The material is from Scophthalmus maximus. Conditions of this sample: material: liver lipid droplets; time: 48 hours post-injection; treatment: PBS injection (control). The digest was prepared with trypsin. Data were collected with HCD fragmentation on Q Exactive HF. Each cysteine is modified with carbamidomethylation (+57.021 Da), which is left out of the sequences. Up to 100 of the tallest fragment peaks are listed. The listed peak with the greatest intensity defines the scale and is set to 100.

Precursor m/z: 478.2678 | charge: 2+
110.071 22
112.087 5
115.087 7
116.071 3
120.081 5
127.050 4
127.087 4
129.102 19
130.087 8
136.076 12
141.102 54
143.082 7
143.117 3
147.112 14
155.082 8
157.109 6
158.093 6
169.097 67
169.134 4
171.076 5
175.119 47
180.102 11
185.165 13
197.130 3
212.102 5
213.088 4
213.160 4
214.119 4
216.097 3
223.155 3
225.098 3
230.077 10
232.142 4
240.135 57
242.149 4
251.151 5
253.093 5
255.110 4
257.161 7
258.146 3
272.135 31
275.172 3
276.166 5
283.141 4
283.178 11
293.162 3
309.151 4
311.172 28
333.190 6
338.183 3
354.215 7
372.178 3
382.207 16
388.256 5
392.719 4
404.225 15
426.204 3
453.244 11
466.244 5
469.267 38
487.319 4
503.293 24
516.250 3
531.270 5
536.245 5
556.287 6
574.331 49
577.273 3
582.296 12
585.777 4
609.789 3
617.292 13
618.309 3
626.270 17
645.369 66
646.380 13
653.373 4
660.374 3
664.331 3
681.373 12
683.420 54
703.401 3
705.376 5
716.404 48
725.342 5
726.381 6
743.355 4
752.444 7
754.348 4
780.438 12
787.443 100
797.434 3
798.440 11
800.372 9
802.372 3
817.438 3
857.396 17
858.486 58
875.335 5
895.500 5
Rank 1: PAAAAAVATGR
Match confidence: 0.99
Formula: C40H70N14O13
Share of listed intensity explained: 58%
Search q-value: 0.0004
Measured neutral mass: 954.521 Da
Order not fixed by the main ion series: none
Peak labels:
y1: 175.119
y2: 232.142
y3: 333.190
y4: 404.225
y5: 503.293
y6: 574.331
y7: 645.369
y8: 716.404
y9: 787.443
y10: 858.486
b2: 169.097
b3: 240.135
b4: 311.172
b5: 382.207
b6: 453.244
y1-H2O: 157.109
y1-NH3: 158.093
b4-H2O: 293.162
a2: 141.102
a4: 283.178
a5: 354.215
p-H2O^2: 469.267
internal AA-CO: 115.087
internal AA: 143.082
internal AAA: 214.119
internal AAV: 242.149
immonium R-NH3: 112.087